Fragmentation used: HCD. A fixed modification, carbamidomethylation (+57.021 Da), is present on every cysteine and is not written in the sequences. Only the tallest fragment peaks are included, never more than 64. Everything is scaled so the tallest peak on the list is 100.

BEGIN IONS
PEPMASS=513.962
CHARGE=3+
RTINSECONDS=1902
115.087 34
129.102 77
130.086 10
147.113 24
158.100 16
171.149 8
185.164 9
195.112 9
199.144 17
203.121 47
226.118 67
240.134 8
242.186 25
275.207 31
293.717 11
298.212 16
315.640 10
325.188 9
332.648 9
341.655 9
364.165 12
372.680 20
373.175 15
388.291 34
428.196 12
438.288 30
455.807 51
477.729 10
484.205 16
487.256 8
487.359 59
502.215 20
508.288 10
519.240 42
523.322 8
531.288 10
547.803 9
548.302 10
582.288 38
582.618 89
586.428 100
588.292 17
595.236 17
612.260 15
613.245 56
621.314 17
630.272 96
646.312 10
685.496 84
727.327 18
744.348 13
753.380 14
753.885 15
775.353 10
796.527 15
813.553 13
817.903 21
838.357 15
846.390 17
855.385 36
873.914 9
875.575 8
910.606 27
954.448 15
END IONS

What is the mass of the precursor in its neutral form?
1538.864 Da = 3 × (m/z − 1.00728).

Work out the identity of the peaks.
129.102 [y1-H2O]; 130.086 [y1-NH3]; 147.113 [y1]; 171.149 [int(VV-CO)]; 199.144 [int(VV)]; 226.118 [int(QP)]; 240.134 [b2-H2O]; 242.186 [int(LK)]; 275.207 [y2]; 293.717 [y5^2+]; 298.212 [int(VVV)]; 315.640 [b5^2+]; 325.188 [int(PQV)]; 364.165 [b6^2+]; 373.175 [b3]; 388.291 [y3]; 428.196 [b7^2+]; 455.807 [y8^2+]; 477.729 [b8^2+]; 484.205 [b4-H2O]; 487.359 [y4]; 502.215 [b4]; 508.288 [precursor-NH3^3+]; 523.322 [int(PQVVV)]; 586.428 [y5]; 612.260 [b5-H2O]; 613.245 [b5-NH3]; 630.272 [b5]; 685.496 [y6]; 727.327 [b6]; 796.527 [y7-NH3]; 813.553 [y7]; 838.357 [b7-NH3]; 855.385 [b7]; 910.606 [y8]; 954.448 [b8]

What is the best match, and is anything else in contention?
- KEDEQPQVVVLKK (0.99)

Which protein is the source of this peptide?
Uncharacterized protein KIAA1143 (KIAA1143, Q96AT1), residues 52 to 64.